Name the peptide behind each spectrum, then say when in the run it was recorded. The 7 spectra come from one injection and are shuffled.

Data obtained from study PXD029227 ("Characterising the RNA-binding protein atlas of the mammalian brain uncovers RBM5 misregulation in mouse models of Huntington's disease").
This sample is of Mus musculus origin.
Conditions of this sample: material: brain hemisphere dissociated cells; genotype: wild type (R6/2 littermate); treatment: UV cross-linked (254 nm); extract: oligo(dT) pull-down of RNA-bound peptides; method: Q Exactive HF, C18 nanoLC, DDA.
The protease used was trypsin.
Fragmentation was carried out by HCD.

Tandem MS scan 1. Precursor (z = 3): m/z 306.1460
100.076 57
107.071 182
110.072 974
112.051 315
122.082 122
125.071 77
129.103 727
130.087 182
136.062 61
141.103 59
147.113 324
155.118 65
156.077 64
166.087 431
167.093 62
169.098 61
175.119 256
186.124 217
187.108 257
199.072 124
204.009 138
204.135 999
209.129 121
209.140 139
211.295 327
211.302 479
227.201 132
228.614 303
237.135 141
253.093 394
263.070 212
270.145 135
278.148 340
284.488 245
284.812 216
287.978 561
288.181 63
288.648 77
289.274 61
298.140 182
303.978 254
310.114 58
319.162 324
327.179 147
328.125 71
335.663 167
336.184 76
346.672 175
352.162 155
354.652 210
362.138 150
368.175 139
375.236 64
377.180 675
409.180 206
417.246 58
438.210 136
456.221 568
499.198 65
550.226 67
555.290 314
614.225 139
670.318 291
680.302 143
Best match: VM(+15.99)DVHDGK - 99%
Fragment ions: {"110.072": "imm H", "129.103": "y1-H2O", "130.087": "y1-NH3", "147.113": "y1", "186.124": "y2-H2O", "187.108": "y2-NH3", "204.135": "y2", "228.614": "y4 2+", "278.148": "y5 2+", "284.812": "precursor-CH4SO 3+", "298.140": "b3-CH4SO", "310.114": "int. HDG", "319.162": "y3", "335.663": "y6 2+", "352.162": "int. DVH", "362.138": "b3", "377.180": "y7-CH4SO 2+", "409.180": "y7 2+", "438.210": "y4-H2O", "456.221": "y4", "499.198": "int. M(+15.99)DVH", "555.290": "y5", "670.318": "y6"}
tR = 5.9 min

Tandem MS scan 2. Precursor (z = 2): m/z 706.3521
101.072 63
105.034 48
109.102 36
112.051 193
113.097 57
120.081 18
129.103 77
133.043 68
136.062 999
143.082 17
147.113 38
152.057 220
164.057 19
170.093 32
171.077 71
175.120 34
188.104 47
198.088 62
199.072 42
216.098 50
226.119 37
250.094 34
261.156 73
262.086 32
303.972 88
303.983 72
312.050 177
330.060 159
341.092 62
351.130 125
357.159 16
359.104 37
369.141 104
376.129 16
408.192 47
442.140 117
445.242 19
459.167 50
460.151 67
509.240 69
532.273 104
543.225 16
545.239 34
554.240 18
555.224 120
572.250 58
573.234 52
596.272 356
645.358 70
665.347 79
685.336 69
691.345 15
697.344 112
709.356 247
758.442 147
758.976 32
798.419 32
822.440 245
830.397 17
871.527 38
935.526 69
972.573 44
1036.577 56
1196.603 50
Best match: QSC(+57.02)TILISTM(+15.99)NK - 99%
Fragment ions: {"101.072": "a1", "129.103": "y1-H2O", "133.043": "imm C(cam)", "147.113": "y1", "188.104": "a2", "198.088": "b2-H2O", "199.072": "b2-NH3", "216.098": "b2", "261.156": "y2", "359.104": "b3-NH3", "376.129": "b3", "408.192": "y3", "445.242": "y4-CH4SO", "459.167": "b4-H2O", "460.151": "b4-NH3", "509.240": "y4", "532.273": "y5-CH4SO", "572.250": "b5-H2O", "573.234": "b5-NH3", "596.272": "y5", "645.358": "y6-CH4SO", "685.336": "b6-H2O", "691.345": "y6-H2O", "697.344": "precursor-H2O 2+", "709.356": "y6", "758.442": "y7-CH4SO", "798.419": "b7-H2O", "822.440": "y7", "871.527": "y8-CH4SO", "935.526": "y8", "972.573": "y9-CH4SO", "1036.577": "y9", "1196.603": "y10"}
tR = 37.2 min

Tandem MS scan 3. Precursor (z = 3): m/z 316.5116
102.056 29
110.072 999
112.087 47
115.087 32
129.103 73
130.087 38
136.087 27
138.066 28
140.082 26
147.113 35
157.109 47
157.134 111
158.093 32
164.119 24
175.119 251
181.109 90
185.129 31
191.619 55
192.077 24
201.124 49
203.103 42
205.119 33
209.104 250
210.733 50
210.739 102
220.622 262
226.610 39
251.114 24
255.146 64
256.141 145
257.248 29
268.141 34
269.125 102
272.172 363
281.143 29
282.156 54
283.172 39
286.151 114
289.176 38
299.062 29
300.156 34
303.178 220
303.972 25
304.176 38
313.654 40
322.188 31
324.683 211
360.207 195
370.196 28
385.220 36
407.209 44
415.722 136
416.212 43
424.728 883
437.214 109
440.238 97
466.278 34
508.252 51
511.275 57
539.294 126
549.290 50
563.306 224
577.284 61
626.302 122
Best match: VERPGHPR - 99%
Fragment ions: {"102.056": "imm E", "110.072": "imm H", "112.087": "imm R-NH3", "157.109": "y1-H2O", "158.093": "y1-NH3", "175.119": "y1", "201.124": "a2", "205.119": "y3 2+", "255.146": "y2-NH3", "268.141": "int. ER-H2O", "272.172": "y2", "282.156": "y5 2+", "286.151": "int. ER", "360.207": "y6 2+", "385.220": "b3", "415.722": "y7-H2O 2+", "416.212": "y7-NH3 2+", "424.728": "y7 2+", "539.294": "b5", "563.306": "y5"}
Likely also present: HALDAHQR/3 at m/z 316.50, with b2 209.104, y2 303.178, b3 322.188, b4 437.214, y3 440.238, b5 508.252, y4 511.275, y5 626.302
tR = 7.1 min

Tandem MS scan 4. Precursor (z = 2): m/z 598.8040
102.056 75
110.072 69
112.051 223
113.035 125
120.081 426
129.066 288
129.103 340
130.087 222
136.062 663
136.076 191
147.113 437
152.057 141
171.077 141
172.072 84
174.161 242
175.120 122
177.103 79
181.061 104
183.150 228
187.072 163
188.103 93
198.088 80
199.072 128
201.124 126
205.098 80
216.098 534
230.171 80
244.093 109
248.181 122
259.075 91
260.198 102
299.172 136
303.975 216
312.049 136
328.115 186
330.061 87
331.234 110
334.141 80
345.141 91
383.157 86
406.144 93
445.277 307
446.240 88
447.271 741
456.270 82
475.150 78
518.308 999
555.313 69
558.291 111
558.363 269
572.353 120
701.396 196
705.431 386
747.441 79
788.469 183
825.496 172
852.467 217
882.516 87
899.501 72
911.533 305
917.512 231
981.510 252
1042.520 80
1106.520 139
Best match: TNEM(+15.99)FINAIK - 99%
Fragment ions: {"102.056": "imm E", "120.081": "imm F", "129.103": "y1-H2O", "130.087": "y1-NH3", "147.113": "y1", "188.103": "a2", "198.088": "b2-H2O", "199.072": "b2-NH3", "216.098": "b2", "260.198": "y2", "299.172": "int. INA", "328.115": "b3-NH3", "331.234": "y3", "345.141": "b3", "445.277": "y4", "446.240": "int. FINA", "475.150": "b4-NH3", "558.363": "y5", "705.431": "y6", "788.469": "y7-CH4SO", "852.467": "y7", "917.512": "y8-CH4SO", "981.510": "y8"}
tR = 45.5 min

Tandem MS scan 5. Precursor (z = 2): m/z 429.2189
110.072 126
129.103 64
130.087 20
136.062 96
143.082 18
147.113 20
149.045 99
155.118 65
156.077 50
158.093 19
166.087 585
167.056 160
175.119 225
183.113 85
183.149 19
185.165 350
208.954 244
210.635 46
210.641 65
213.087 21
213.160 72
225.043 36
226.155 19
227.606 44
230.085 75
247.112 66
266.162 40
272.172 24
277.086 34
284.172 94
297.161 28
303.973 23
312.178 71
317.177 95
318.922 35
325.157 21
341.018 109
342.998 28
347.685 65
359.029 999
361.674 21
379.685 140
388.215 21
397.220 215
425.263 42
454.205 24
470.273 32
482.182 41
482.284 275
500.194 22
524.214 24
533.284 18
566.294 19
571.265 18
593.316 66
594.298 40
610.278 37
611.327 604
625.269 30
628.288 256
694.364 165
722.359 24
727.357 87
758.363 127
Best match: VM(+15.99)EGLHR - 99%
Fragment ions: {"110.072": "imm H", "158.093": "y1-NH3", "175.119": "y1", "183.113": "b2-CH4SO", "247.112": "b2", "297.161": "y5-H2O 2+", "312.178": "y2", "347.685": "y6-CH4SO 2+", "379.685": "y6 2+", "397.220": "precursor-CH4SO 2+", "425.263": "y3", "482.284": "y4", "593.316": "y5-H2O", "594.298": "y5-NH3", "611.327": "y5", "694.364": "y6-CH4SO", "758.363": "y6"}
tR = 11.5 min

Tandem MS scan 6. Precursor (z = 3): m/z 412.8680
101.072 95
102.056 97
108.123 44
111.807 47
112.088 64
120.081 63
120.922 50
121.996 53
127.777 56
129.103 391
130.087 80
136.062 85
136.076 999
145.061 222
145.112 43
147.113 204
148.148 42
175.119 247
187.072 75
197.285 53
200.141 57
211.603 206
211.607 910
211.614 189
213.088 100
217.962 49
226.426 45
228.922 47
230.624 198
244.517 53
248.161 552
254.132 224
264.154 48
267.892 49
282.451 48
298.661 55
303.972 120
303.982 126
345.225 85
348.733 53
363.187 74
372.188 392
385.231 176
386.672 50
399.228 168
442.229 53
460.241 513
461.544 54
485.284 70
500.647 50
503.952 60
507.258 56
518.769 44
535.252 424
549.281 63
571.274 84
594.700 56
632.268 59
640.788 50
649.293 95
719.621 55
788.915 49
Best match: KADGYNQPDTK - 99%
Fragment ions: {"101.072": "imm Q", "129.103": "y1-H2O", "130.087": "y1-NH3", "136.076": "imm Y", "147.113": "y1", "187.072": "int. AD", "200.141": "b2", "213.088": "int. PD", "230.624": "y4 2+", "248.161": "y2", "363.187": "y3", "372.188": "b4", "442.229": "y4-H2O", "460.241": "y4", "507.258": "a5", "535.252": "b5", "571.274": "y5-NH3", "632.268": "b6-NH3", "649.293": "b6"}
tR = 9.8 min

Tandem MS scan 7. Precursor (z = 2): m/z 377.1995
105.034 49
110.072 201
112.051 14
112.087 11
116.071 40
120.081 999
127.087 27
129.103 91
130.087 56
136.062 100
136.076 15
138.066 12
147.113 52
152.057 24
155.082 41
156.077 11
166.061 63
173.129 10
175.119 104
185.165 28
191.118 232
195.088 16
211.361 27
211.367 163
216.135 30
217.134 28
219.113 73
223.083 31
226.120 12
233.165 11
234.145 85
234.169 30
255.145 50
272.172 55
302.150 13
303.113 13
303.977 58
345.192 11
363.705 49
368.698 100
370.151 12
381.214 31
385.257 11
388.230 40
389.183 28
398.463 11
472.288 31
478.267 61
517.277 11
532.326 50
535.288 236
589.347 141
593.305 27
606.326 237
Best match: FAGPFSK - 99%
Fragment ions: {"120.081": "imm F", "127.087": "int. GP-CO", "129.103": "y1-H2O", "130.087": "y1-NH3", "147.113": "y1", "155.082": "int. GP", "191.118": "a2", "216.135": "y2-H2O", "219.113": "b2", "226.120": "int. AGP", "234.145": "y2", "302.150": "int. GPF", "381.214": "y3", "389.183": "int. GPFS", "478.267": "y4", "517.277": "y5-H2O", "535.288": "y5", "606.326": "y6"}
tR = 35.8 min